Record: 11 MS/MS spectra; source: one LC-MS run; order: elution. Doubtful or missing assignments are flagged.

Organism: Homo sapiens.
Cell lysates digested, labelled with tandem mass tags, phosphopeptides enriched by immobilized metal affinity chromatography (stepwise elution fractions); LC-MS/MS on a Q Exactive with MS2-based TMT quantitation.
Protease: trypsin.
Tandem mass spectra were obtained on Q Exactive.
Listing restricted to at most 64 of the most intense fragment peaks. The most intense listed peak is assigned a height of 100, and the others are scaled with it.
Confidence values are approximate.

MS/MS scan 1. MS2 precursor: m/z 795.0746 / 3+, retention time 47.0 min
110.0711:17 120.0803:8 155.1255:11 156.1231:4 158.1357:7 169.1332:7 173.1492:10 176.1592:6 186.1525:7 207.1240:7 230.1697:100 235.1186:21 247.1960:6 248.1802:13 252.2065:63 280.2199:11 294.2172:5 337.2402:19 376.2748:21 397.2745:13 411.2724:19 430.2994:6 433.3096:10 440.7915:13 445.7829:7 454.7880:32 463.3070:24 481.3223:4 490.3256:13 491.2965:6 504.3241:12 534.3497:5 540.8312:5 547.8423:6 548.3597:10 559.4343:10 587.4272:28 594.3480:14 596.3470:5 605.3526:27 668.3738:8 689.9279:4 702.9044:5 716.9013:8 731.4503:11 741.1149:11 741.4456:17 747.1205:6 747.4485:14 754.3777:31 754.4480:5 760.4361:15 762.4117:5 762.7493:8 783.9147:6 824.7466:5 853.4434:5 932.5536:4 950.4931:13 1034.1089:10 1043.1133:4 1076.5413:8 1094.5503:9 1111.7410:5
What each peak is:
H immonium: 110.0711
intact tag: 230.1697
b1 2+: 294.2172
y1: 376.2748
b3 2+: 411.2724
b4-H2O 2+: 445.7829
b4 2+: 454.7880
y2: 463.3070
b5 2+: 504.3241
a1: 559.4343
b1: 587.4272
y3: 594.3480
b7-H3PO4 2+: 596.3470
b9-H3PO4 2+: 668.3738
b10-H3PO4 2+: 716.9013
y4: 754.3777
parent-H3PO4 3+: 762.4117
parent-H3PO4 3+ iso1: 762.7493
y5: 853.4434
y6: 950.4931
y8-H2O: 1076.5413
y8: 1094.5503
Best hit: [TMT6plex]-K[TMT6plex]PHSVS[Phospho]N[Deamidated]GSPVC[Carbamidomethyl]MSK[TMT6plex] - 90%

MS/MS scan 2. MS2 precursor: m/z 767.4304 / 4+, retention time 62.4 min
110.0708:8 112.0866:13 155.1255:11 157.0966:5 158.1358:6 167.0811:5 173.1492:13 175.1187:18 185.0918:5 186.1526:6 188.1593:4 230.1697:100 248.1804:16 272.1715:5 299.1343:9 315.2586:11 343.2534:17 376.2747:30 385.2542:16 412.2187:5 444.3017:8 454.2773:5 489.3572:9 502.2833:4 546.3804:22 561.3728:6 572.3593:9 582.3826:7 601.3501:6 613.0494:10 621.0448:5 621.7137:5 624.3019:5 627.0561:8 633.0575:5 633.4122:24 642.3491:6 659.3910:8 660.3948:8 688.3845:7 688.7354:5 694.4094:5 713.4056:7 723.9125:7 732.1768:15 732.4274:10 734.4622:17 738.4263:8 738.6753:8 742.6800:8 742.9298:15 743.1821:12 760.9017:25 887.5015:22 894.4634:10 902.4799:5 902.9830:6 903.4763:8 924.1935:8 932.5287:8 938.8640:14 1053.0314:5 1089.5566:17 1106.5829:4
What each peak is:
R-NH3 immonium: 112.0866
y1: 175.1187
intact tag: 230.1697
a1: 315.2586
b1: 343.2534
y3: 385.2542
b2: 444.3017
y4-H3PO4: 454.2773
b3: 572.3593
y8-H3PO4 2+: 582.3826
b4: 659.3910
b4 iso1: 660.3948
b9 2+: 723.9125
b6: 887.5015
b12 2+: 902.4799
b12 2+ iso1: 902.9830
b8: 1089.5566
Best hit: [TMT6plex]-LTQSLDSDK[TMT6plex]PMEPVK[TMT6plex]RS[Phospho]PLR via the M+2 peak - 99%

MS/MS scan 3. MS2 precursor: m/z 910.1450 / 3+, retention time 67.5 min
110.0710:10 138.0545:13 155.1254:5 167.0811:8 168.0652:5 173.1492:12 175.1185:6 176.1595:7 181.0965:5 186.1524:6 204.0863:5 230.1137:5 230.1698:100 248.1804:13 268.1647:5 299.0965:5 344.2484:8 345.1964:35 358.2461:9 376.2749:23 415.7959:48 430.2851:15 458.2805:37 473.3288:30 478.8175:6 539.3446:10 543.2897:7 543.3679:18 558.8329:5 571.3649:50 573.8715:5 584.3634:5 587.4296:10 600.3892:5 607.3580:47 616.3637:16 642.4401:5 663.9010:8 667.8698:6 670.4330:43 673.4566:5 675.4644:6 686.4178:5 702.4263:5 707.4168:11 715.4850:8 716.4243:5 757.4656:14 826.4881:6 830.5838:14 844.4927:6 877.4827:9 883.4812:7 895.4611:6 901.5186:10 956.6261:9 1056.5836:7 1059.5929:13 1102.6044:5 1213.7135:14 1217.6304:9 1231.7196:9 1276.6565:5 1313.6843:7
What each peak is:
intact tag: 230.1698
b1: 345.1964
y1: 376.2749
y3 2+: 415.7959
a2: 430.2851
b2: 458.2805
y5-H3PO4 2+: 478.8175
a3: 543.3679
y6-H3PO4 2+: 558.8329
b3: 571.3649
y7-H3PO4 2+: 607.3580
a4: 642.4401
y8-H3PO4 2+: 663.9010
b4: 670.4330
y9-H3PO4 2+: 707.4168
b5: 757.4656
b6-H2O: 826.4881
y3: 830.5838
b6: 844.4927
b7: 901.5186
y5-H3PO4: 956.6261
y7-H3PO4: 1213.7135
Best hit: [TMT6plex]-DLLVSSGSNNSLPC[Carbamidomethyl]GS[Phospho]PK[TMT6plex]K[TMT6plex] via the M+1 peak - 98%

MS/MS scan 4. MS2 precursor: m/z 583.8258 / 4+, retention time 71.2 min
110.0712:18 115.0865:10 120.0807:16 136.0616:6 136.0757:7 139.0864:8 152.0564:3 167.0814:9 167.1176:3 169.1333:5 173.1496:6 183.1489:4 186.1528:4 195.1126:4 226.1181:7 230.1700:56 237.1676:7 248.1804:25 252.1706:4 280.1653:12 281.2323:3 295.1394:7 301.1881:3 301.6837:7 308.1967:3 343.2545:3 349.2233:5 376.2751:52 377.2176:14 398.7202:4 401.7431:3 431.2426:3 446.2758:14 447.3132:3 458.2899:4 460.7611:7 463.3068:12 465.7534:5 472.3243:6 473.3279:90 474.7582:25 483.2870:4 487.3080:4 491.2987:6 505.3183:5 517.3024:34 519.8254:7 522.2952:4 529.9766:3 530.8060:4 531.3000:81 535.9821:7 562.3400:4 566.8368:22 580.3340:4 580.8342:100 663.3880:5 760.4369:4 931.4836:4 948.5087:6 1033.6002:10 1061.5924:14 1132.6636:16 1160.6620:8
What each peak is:
Y immonium: 136.0757
internal PP-CO: 167.1176
internal PP: 195.1126
internal PQ: 226.1181
intact tag: 230.1700
y2 2+: 237.1676
internal PPL: 308.1967
y1: 376.2751
b5 2+: 431.2426
b6-H2O 2+: 465.7534
y2: 473.3279
b6 2+: 474.7582
b2-NH3: 483.2870
b7-H2O 2+: 522.2952
b7 2+: 531.3000
b3-NH3: 580.3340
b8 2+: 580.8342
b4: 760.4369
b6-NH3: 931.4836
b6: 948.5087
a7: 1033.6002
b7: 1061.5924
a8: 1132.6636
b8: 1160.6620
Best hit: [TMT6plex]-NRPYTSLVPPLS[Phospho]PQPK[TMT6plex] - 90%

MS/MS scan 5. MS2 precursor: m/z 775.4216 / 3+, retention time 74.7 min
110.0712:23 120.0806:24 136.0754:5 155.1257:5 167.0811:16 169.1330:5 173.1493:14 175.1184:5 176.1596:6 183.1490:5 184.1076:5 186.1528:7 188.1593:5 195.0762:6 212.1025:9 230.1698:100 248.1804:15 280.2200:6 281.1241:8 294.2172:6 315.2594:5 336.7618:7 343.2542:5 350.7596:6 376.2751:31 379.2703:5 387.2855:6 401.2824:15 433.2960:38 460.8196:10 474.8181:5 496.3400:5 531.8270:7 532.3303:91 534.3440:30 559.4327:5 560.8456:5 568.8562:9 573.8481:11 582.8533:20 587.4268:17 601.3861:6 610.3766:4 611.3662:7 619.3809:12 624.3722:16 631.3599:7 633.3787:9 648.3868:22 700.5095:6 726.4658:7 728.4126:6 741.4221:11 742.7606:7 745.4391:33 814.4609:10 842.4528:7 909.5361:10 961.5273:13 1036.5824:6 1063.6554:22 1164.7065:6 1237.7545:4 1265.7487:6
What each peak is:
F immonium: 120.0806
internal PN-CO: 184.1076
internal PN: 212.1025
intact tag: 230.1698
b1 2+: 294.2172
b2 2+: 350.7596
y1: 376.2751
b3 2+: 401.2824
y2: 433.2960
b4 2+: 474.8181
b5 2+: 532.3303
y3: 534.3440
a1: 559.4327
b6-H2O 2+: 573.8481
b6 2+: 582.8533
b1: 587.4268
b7-H2O 2+: 624.3722
y4-NH3: 631.3599
b7 2+: 633.3787
y4: 648.3868
b2: 700.5095
y5-NH3: 728.4126
b9-H3PO4 2+: 741.4221
parent-H3PO4 3+: 742.7606
y5: 745.4391
y6-H3PO4: 814.4609
y7-H3PO4: 961.5273
b5: 1063.6554
b6: 1164.7065
a7: 1237.7545
b7: 1265.7487
Best hit: [TMT6plex]-K[TMT6plex]LTFDTTFS[Phospho]PNTGK[TMT6plex] - 99%

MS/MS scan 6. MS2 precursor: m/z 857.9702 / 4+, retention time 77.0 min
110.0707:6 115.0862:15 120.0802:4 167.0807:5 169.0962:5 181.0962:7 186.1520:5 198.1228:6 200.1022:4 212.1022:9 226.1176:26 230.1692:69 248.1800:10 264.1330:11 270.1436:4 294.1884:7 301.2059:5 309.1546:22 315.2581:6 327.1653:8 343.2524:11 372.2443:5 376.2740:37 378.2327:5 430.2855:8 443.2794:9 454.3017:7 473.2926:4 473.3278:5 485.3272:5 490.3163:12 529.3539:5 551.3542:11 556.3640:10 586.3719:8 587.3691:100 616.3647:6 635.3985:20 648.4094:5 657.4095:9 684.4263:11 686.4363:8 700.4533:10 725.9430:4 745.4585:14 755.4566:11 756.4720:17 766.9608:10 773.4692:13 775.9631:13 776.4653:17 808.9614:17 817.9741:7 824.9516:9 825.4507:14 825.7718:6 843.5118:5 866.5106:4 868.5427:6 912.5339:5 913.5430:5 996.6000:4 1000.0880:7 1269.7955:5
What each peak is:
internal PQ-CO: 198.1228
internal PN: 212.1022
internal PQ: 226.1176
intact tag: 230.1692
internal ATP: 270.1436
y3 2+: 294.1884
internal TPQ-H2O: 309.1546
a1: 315.2581
internal TPQ: 327.1653
b1: 343.2524
y1: 376.2740
y5-H2O 2+: 378.2327
b2: 430.2855
y2-NH3: 473.2926
y2: 490.3163
b3: 529.3539
internal K[TMT6plex]PT: 556.3640
b4: 586.3719
y3: 587.3691
b9-H3PO4 2+: 635.3985
b5: 657.4095
y4: 686.4363
y5-H2O: 755.4566
b6: 756.4720
y5: 773.4692
b12-H3PO4 2+: 824.9516
b12-H3PO4 2+ iso1: 825.4507
b7: 843.5118
b8-H3PO4: 912.5339
b8-H3PO4 iso1: 913.5430
b9-H3PO4: 1269.7955
Best hit: [TMT6plex]-LSVGAVSS[Phospho]K[TMT6plex]PTT[Phospho]PTIATPQTVSVPNK[TMT6plex] via the M+1 peak - 60%; [TMT6plex]-LSVGAVSS[Phospho]K[TMT6plex]PT[Phospho]TPTIATPQTVSVPNK[TMT6plex] via the M+1 peak - 15%; [TMT6plex]-LSVGAVSS[Phospho]K[TMT6plex]PTTPTIAT[Phospho]PQTVSVPNK[TMT6plex] via the M+1 peak - 10%; anything else - 15%
The fragments leave the site open.

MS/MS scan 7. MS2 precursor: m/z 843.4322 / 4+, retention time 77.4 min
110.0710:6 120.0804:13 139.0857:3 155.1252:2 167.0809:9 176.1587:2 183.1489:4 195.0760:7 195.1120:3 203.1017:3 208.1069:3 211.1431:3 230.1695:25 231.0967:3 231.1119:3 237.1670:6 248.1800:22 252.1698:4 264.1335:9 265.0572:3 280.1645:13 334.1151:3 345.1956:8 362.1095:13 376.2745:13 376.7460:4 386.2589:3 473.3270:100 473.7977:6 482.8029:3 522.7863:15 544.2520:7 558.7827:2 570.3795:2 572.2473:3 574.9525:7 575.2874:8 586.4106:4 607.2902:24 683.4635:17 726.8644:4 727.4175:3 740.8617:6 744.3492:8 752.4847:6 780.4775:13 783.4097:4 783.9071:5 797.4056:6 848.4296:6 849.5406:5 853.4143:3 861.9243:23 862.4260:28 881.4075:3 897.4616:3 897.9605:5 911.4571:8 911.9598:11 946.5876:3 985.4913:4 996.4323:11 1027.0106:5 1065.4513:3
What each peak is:
intact tag: 230.1695
y2 2+: 237.1670
b1: 345.1956
internal S[Phospho]PP: 362.1095
y1: 376.2745
y2: 473.3270
y7-H3PO4 2+: 473.7977
y7 2+: 522.7863
internal PS[Phospho]PPL: 572.2473
y3: 586.4106
y4: 683.4635
y6-H3PO4: 849.5406
y7-H3PO4: 946.5876
Best hit: [TMT6plex]-DSWLLK[TMT6plex]ESVSTEDLS[Phospho]PPS[Phospho]PPLPK[TMT6plex] via the M+1 peak - 55%; [TMT6plex]-DSWLLK[TMT6plex]ESVS[Phospho]TEDLSPPS[Phospho]PPLPK[TMT6plex] via the M+1 peak - 10%; [TMT6plex]-DSWLLK[TMT6plex]ES[Phospho]VSTEDLSPPS[Phospho]PPLPK[TMT6plex] via the M+1 peak - 10%; [TMT6plex]-DSWLLK[TMT6plex]ESVST[Phospho]EDLSPPS[Phospho]PPLPK[TMT6plex] via the M+1 peak - 5%; anything else - 20%
The fragments leave the site open.

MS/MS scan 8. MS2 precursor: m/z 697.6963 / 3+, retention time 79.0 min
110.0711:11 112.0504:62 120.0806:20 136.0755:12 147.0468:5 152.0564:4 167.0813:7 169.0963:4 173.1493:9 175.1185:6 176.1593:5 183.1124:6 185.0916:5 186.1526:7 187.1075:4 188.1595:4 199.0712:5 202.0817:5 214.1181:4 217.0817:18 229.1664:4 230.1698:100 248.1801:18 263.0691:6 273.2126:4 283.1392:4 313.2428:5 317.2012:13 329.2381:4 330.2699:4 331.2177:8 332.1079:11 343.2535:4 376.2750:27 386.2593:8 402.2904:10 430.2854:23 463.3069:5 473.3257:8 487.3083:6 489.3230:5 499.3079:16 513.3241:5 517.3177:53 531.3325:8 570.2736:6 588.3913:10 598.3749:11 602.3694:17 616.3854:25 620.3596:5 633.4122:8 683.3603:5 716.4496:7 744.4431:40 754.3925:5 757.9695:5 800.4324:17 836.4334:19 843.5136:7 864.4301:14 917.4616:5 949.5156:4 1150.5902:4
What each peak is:
F immonium: 120.0806
y2-H3PO4: 217.0817
intact tag: 230.1698
b1: 317.2012
y3-H3PO4: 332.1079
a2: 402.2904
b2: 430.2854
a3: 489.3230
b3-H2O: 499.3079
b3: 517.3177
a4: 588.3913
b4-H2O: 598.3749
b4: 616.3854
internal K[TMT6plex]FD: 620.3596
a5: 716.4496
b5: 744.4431
b10 2+: 757.9695
y5-H3PO4: 836.4334
b6: 843.5136
y6-H3PO4: 949.5156
y8-H3PO4: 1150.5902
Best hit: [TMT6plex]-SISVQVNSIK[TMT6plex]FDS[Phospho]E - 99%

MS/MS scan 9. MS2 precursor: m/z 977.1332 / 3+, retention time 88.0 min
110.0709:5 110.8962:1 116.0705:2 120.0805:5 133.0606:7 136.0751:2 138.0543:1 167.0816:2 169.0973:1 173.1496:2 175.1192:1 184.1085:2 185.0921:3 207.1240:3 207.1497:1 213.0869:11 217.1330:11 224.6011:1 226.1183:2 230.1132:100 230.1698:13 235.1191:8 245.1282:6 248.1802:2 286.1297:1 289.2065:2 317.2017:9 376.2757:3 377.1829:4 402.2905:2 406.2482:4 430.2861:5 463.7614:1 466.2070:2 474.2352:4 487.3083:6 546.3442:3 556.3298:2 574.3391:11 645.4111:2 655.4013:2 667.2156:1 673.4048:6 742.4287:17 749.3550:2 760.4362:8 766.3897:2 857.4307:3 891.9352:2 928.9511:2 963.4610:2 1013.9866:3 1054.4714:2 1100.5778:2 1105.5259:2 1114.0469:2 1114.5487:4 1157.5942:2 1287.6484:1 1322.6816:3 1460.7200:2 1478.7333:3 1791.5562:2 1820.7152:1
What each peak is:
H immonium: 110.0709
F immonium: 120.0805
y1: 133.0606
internal SP-H2O: 167.0816
internal SP: 185.0921
internal PH-CO: 207.1240
y2-NH3: 213.0869
internal PF-CO: 217.1330
y2: 230.1132
intact tag: 230.1698
internal PH: 235.1191
internal PF: 245.1282
a1: 289.2065
b1: 317.2017
y3: 377.1829
a2: 402.2905
b2: 430.2861
internal PHSGS: 466.2070
y4: 474.2352
b3: 487.3083
a4: 546.3442
b4-H2O: 556.3298
b4: 574.3391
a5: 645.4111
b5-H2O: 655.4013
b5: 673.4048
b6-H2O: 742.4287
b6: 760.4362
b18-H3PO4 2+: 928.9511
b10-H2O: 1100.5778
b11-H2O: 1157.5942
b12: 1322.6816
b14-H3PO4: 1478.7333
Best hit: [TMT6plex]-SLGSVSPSSSGFSS[Phospho]PHSGSTISIPFPN - 45%; [TMT6plex]-SLGSVSPS[Phospho]SSGFSSPHSGSTISIPFPN - 20%; [TMT6plex]-SLGSVSPSSSGFS[Phospho]SPHSGSTISIPFPN - 10%; [TMT6plex]-SLGSVSPSSSGFSSPHS[Phospho]GSTISIPFPN - 5%; anything else - 20%
The fragments leave the site open.

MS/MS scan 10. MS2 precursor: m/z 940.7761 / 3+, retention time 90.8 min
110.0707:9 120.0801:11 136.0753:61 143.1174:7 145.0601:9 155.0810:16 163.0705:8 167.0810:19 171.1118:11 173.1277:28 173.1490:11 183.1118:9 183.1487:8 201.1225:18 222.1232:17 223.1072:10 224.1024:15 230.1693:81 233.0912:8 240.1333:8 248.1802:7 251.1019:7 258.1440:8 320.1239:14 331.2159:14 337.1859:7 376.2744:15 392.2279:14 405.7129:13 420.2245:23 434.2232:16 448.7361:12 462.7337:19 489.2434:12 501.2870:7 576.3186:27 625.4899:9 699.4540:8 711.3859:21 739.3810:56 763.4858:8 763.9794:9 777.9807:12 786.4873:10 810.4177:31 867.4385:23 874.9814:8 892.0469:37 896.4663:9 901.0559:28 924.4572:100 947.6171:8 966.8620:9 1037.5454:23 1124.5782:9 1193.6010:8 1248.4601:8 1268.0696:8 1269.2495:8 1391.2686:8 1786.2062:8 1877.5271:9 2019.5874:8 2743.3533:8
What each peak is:
Y immonium: 136.0753
y2-H2O: 145.0601
y2: 163.0705
intact tag: 230.1693
y3-H2O: 258.1440
b1: 331.2159
b3-H2O: 501.2870
b4: 576.3186
a5: 711.3859
b5: 739.3810
b6: 810.4177
b7: 867.4385
a8: 896.4663
b8: 924.4572
b9: 1037.5454
b10: 1124.5782
b11-H2O: 1193.6010
Best hit: [TMT6plex]-TTSGYAGGLSSAYGGLTS[Phospho]PGLSYSLGS - 45%; [TMT6plex]-TTSGYAGGLSS[Phospho]AYGGLTSPGLSYSLGS - 15%; [TMT6plex]-TTSGYAGGLSSAYGGLTSPGLS[Phospho]YSLGS - 10%; [TMT6plex]-TTSGYAGGLSSAY[Phospho]GGLTSPGLSYSLGS - 10%; anything else - 20%
The fragments leave the site open.

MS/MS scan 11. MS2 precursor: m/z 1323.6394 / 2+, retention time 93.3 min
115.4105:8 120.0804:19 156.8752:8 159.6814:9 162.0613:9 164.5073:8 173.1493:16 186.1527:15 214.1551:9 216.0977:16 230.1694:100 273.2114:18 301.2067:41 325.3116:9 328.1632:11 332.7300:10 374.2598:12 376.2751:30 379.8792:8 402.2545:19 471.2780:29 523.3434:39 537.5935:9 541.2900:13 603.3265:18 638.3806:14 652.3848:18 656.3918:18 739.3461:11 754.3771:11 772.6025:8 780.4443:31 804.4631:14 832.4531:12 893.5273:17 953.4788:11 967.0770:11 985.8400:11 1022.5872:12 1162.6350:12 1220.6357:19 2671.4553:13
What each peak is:
F immonium: 120.0804
intact tag: 230.1694
a1: 273.2114
b1: 301.2067
a2: 374.2598
y1: 376.2751
b2: 402.2545
b3-H2O: 471.2780
y2: 523.3434
b4: 603.3265
y3: 652.3848
y4: 780.4443
y5: 893.5273
Best hit: [TMT6plex]-ATSNVFAM[Oxidation]FDQS[Phospho]QIQEFK[TMT6plex] via the M+1 peak - 75%; [TMT6plex]-ATSNVFAM[Oxidation]FDQS[Phospho]Q[Deamidated]IQEFK[TMT6plex] - 5%; anything else - 20%
Deamidation and a 13C precursor both add about 1 Da.